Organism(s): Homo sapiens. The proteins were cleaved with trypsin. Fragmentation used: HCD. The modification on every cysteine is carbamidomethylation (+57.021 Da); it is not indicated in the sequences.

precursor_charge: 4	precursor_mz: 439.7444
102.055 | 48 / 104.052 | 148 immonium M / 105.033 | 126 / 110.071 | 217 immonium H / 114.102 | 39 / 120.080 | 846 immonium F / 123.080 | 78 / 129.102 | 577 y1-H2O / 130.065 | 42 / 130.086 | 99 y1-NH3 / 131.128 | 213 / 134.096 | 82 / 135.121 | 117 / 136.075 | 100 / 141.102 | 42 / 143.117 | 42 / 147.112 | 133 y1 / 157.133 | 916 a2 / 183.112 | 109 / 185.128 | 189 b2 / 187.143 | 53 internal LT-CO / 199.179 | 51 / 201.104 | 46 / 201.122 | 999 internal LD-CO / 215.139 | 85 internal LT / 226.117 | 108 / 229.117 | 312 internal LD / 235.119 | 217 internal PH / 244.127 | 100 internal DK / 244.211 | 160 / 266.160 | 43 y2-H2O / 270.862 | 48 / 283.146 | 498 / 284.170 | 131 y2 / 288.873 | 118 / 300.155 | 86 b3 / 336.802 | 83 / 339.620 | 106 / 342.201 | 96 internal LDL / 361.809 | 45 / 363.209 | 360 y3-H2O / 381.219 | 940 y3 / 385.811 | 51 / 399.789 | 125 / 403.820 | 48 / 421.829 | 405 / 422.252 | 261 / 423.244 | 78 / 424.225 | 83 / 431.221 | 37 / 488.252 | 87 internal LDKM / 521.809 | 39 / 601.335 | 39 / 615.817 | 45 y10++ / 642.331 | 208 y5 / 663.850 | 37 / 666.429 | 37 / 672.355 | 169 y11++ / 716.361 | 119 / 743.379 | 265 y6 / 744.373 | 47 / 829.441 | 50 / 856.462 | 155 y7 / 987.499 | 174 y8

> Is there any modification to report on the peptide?
No reportable modification.

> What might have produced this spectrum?
ALDLLDKMLTFNPHK
Assignment confidence: good

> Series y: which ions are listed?
y1, y2, y3, y5, y6, y7, y8, y10 and y11.

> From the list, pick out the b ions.
b2 and b3.